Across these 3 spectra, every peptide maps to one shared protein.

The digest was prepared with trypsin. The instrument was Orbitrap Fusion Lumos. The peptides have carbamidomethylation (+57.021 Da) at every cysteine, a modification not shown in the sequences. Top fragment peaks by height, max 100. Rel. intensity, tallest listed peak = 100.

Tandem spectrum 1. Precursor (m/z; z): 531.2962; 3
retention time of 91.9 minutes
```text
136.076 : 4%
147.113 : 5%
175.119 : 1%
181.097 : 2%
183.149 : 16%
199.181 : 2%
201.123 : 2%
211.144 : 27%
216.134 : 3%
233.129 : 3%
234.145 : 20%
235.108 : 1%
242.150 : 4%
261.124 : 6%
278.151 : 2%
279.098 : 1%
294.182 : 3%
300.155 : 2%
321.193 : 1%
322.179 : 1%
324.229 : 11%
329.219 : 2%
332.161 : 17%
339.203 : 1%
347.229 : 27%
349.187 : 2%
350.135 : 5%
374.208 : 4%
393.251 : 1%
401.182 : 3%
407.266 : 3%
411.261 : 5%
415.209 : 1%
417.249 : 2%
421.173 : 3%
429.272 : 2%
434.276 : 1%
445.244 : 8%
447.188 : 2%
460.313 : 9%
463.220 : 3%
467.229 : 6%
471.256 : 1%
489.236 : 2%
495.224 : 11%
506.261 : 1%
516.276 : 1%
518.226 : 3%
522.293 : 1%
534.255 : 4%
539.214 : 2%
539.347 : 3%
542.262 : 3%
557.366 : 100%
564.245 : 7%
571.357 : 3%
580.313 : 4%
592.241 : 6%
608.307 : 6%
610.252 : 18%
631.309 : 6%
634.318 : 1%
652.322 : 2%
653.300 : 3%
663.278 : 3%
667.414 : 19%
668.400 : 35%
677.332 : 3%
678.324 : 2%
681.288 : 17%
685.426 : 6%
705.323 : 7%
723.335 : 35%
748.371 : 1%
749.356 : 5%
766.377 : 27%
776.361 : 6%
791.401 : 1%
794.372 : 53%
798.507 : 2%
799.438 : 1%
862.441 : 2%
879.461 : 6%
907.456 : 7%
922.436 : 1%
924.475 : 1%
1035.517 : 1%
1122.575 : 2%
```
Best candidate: LPYAYDALQPIISK (confidence 0.98)
Explained peaks: y1 147.11 | y2 234.15 | y3 347.23 | y4 460.31 | y5 557.37 | y6 685.43 | y7 798.51 | b2 211.14 | b3 374.21 | b4 445.24 | b5 608.31 | b6 723.34 | b7 794.37 | b8 907.46 | b9 1035.52 | y2-H2O 216.13 | y3-H2O 329.22 | y6-H2O 667.41 | y6-NH3 668.40 | b6-H2O 705.32 | b7-H2O 776.36 | a2 183.15 | a4 417.25 | a5 580.31 | a7 766.38 | a8 879.46 | int. IS 201.12 | int. PY-CO 233.13 | int. YA 235.11 | int. LQ 242.15 | int. PY 261.12 | int. YD 279.10 | int. DAL 300.16 | int. PII 324.23 | int. PYA 332.16 | int. LQP 339.20 | int. AYD 350.14 | int. PIIS 411.26 | int. AYDA 421.17 | int. YDAL 463.22 | int. PYAY 495.22 | int. PYAYD 610.25 | int. PYAYDA 681.29 | immonium Y 136.08

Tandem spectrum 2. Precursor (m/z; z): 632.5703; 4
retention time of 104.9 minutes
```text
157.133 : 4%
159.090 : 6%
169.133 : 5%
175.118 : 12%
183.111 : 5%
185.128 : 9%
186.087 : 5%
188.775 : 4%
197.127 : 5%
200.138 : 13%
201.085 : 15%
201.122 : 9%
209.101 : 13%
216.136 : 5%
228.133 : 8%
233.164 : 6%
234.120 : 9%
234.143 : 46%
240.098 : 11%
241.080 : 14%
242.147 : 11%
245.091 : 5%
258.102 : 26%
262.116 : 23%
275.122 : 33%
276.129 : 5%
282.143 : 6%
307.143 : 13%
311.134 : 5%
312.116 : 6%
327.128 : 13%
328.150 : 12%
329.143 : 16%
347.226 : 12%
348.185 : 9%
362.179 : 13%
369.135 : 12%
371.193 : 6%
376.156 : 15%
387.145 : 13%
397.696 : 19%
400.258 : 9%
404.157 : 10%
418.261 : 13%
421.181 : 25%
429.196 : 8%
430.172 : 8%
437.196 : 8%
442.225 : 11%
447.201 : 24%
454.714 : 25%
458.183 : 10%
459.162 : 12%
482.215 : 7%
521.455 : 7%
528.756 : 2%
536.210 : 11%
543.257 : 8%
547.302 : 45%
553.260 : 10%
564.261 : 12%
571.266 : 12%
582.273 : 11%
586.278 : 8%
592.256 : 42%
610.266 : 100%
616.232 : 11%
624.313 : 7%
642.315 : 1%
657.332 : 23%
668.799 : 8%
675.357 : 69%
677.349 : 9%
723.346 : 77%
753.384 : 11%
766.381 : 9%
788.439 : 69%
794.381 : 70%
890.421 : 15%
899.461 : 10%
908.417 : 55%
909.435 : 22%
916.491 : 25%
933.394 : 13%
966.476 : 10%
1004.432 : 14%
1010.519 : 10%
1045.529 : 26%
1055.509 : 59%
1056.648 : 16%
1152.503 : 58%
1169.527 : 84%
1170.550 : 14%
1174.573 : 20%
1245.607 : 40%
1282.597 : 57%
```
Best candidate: HHATYIANFNIAEEQLQEAISK (confidence 0.99)
Explained peaks: y2 234.14 | y3 347.23 | y4 418.26 | y5 547.30 | y6 675.36 | y7 788.44 | y8 916.49 | y9 1045.53 | y10 1174.57 | y11 1245.61 | b2 275.12 | b4 447.20 | b5 610.27 | b6 723.35 | b6 2+ 362.18 | b7 794.38 | b7 2+ 397.70 | b8 908.42 | b8 2+ 454.71 | b9 1055.51 | b10 1169.53 | b11 1282.60 | y2-H2O 216.14 | y4-H2O 400.26 | y4-NH3 2+ 201.12 | y8-NH3 899.46 | b3-H2O 328.15 | b4-H2O 429.20 | b5-H2O 592.26 | b8-H2O 890.42 | b10-NH3 1152.50 | a5 582.27 | int. IA-CO 157.13 | int. IA 185.13 | int. AN 186.09 | int. NI-CO 200.14 | int. AE 201.09 | int. HA 209.10 | int. NI 228.13 | int. NF-CO 234.12 | int. QL 242.15 | int. NF 262.12 | int. QEA 329.14 | int. YIA 348.19 | int. EEQ-H2O 369.14 | int. NFN 376.16 | int. EEQ 387.15 | int. LQEA 442.23 | int. AEEQ 458.18

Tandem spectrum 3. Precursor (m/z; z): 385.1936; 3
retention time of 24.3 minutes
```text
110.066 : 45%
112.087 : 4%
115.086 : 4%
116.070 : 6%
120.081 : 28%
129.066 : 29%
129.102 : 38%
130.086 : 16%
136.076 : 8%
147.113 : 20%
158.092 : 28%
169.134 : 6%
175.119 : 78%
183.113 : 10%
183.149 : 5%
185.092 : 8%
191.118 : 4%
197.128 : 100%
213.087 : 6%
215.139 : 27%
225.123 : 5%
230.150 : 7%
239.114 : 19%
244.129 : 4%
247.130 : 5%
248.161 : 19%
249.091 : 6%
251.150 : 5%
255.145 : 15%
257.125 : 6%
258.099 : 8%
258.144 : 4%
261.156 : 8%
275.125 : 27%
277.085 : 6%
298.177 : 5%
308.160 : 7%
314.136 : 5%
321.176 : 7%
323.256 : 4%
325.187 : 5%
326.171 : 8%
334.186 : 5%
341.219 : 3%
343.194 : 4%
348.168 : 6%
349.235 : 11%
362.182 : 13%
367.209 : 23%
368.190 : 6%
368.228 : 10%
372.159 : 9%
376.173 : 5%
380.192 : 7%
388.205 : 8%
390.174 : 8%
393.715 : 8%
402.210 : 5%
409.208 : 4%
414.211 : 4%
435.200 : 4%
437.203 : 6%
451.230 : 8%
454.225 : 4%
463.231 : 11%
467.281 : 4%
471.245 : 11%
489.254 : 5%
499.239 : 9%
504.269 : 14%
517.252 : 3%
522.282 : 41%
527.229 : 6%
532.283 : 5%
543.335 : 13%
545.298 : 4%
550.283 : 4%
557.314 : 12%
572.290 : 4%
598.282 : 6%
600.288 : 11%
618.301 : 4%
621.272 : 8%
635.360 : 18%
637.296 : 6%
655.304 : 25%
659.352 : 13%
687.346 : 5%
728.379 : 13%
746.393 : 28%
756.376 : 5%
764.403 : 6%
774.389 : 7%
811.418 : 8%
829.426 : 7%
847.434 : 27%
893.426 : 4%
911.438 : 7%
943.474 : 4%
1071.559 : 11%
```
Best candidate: EIM[Oxidation]ELHHTK (confidence 0.99)
Explained peaks: y1 147.11 | y2 248.16 | y4 522.28 | y5 635.36 | y6 764.40 | y7 911.44 | b3 390.17 | y1-H2O 129.10 | y1-NH3 130.09 | y2-H2O 230.15 | y2-NH3 2+ 116.07 | y3-H2O 367.21 | y3-NH3 368.19 | y4-H2O 504.27 | y6-H2O 746.39 | y7-H2O 893.43 | b2-H2O 225.12 | b3-CH4SO 326.17 | b3-H2O 372.16 | b6-H2O 2+ 376.17 | a2 215.14 | int. ELH-H2O 362.18 | int. ELH 380.19 | int. LHHT 489.25 | int. ELHH 517.25 | int. M[Oxidation]ELH 527.23

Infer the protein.
Superoxide dismutase (g.24688, A0A1B6FT12, Cuerna arida).

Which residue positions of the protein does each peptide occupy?
LPYAYDALQPIISK (27-40), EIMELHHTK (41-49), HHATYIANFNIAEEQLQEAISK (50-71).

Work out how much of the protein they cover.
In residues: 45 of 217, or 21%.